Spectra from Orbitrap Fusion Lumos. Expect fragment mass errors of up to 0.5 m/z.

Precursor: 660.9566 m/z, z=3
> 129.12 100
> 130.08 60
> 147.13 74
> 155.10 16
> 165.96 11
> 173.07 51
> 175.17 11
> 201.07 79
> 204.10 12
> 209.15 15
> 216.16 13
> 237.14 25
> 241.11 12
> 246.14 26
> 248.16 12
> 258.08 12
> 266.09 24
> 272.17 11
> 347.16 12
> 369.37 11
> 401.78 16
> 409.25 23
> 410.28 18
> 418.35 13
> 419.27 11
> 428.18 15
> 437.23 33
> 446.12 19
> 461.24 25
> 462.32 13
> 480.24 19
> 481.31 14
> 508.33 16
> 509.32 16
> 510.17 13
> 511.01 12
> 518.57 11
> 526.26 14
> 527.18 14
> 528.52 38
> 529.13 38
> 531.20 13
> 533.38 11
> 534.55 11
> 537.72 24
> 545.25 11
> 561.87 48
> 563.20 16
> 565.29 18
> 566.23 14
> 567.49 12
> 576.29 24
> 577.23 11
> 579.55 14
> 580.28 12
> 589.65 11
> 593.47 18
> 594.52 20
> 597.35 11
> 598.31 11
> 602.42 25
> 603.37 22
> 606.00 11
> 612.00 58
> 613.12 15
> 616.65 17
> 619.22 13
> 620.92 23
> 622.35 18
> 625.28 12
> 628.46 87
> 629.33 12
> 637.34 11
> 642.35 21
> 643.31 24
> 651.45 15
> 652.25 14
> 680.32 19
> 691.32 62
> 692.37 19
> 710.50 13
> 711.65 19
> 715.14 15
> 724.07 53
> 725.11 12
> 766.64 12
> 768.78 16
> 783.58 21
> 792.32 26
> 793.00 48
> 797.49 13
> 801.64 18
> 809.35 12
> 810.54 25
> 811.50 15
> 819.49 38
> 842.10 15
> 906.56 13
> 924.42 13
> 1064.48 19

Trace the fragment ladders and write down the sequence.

Converting the precursor at m/z 660.9566 (3+) to neutral mass gives 1979.848 Da.

y ladder as read from the C-terminus, with water plus a proton (19.018) as the base:
y1 147.13: +128.11 = K/Q
y2 246.14: +99.01 = V
y3 347.16: +101.02 = T
y4 461.24: +114.08 = N
y5 576.29: +115.05 = D
y6 691.32: +115.03 = D
y7 819.49: +128.17 = K/Q
Remaining mass between the last y ion and MH+: 1161.37 = an unassigned stretch

With a proton (1.007) as the starting point, the b ladder from the N-terminus reads:
b2 201.07: +200.06 = a mass that would fit A + E, or C + P, or L/I + S, or T + V
b4 437.23: +236.16 = a mass that would fit H + V
b5 565.29: +128.06 = K/Q
b6 680.32: +115.03 = D
b7 809.35: +129.03 = E
b8 924.42: +115.07 = D

Across the two ladders, b 924.42 to the complement of y 819.49: 237.95 = a mass that would fit H + T

Combined: [200.06][236.16](K/Q)DED[237.95](K/Q)DDNTV(K/Q). These steps give only the mass of each gap.

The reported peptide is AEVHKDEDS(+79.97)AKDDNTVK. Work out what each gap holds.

AE accounts for the 200.06 gap (calc. 200.080).
VH accounts for the 236.16 gap (calc. 236.127).
S(+79.97)A accounts for the 237.95 gap (calc. 238.035).
Peptide mass: 1979.847 Da (calculated).

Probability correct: 99%
Identified fragments:
129.12: y1-H2O
147.13: y1
173.07: a2
201.07: b2
246.14: y2
272.17: a3
347.16: y3
409.25: a4
437.23: b4
461.24: y4
529.13: y9²⁺
565.29: b5
576.29: y5
577.23: y5 isotope
628.46: p-H3PO4³⁺
651.45: y11²⁺
680.32: b6
691.32: y6
692.37: y6 isotope
724.07: y13-H3PO4²⁺
792.32: b7-NH3 or y14-H3PO4²⁺
809.35: b7
819.49: y7
924.42: b8
1064.48: b10-H3PO4